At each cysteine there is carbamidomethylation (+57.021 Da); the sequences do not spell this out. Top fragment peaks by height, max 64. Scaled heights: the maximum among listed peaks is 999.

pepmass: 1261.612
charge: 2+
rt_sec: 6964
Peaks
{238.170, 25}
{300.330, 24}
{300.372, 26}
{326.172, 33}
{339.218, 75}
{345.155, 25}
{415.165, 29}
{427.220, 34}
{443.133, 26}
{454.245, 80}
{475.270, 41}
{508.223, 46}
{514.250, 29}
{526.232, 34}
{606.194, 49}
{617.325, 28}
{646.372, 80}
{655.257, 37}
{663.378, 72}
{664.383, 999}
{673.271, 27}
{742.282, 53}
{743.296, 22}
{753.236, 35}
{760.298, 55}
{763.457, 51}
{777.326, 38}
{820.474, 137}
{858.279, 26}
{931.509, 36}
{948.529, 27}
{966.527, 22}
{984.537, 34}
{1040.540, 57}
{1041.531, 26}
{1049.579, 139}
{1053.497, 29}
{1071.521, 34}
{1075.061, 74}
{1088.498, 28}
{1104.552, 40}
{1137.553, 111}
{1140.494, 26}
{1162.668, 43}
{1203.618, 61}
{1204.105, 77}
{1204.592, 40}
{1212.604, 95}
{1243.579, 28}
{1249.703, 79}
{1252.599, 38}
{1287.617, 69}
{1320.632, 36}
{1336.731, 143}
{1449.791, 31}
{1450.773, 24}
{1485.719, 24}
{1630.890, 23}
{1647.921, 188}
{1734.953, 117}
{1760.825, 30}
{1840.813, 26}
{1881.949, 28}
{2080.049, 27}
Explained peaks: {"238.170": "y2", "326.172": "int(PLD)", "339.218": "y3", "345.155": "b3-H3PO4", "427.220": "int(PLDT)", "443.133": "b3", "454.245": "y4", "514.250": "int(PLDTS)", "646.372": "y6-H2O", "664.383": "y6", "763.457": "y7", "777.326": "b7-H3PO4", "820.474": "y8", "858.279": "b7-NH3", "931.509": "y9-NH3", "948.529": "y9", "1040.540": "y20++", "1049.579": "y10", "1075.061": "y21-H3PO4++", "1088.498": "b10-H3PO4", "1162.668": "y11", "1212.604": "precursor-H3PO4++", "1249.703": "y12", "1252.599": "precursor-H2O++", "1336.731": "y13", "1449.791": "y14", "1630.890": "y16-NH3", "1647.921": "y16", "1734.953": "y17", "1760.825": "b17-H3PO4", "1840.813": "b17-H2O", "1881.949": "y18", "2080.049": "y20"}
Suggested sequence: QFS(ph)PTM(ox)SPTLSSITQGVPLDTSK(+4) (0.99)
Formula: C105H169[2H]4N26O41PS; Monoisotopic mass: 2521.1961 Da; Intensity explained: 70%; Backbone bonds with an ion: 16 of 22; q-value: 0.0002; Protein: CREB-regulated transcription coactivator 2 (CRTC2, Q53ET0); Residues: 454-476; Measured neutral mass: 2521.209 Da

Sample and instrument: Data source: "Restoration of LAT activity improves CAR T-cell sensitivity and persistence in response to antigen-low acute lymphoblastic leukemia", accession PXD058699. The biological source of the sample is Homo sapiens. Conditions of this sample: strain: Jurkat (CD22BBz CAR clone) co-incubated with NALM6; material: cells; time: 15 min co-incubation; extract: phosphopeptides (TiO2 and Fe-NTA enrichment); fraction: high pH fraction 11. Enzyme: trypsin. The instrument in this experiment was Q Exactive HF-X; ions were fragmented by HCD.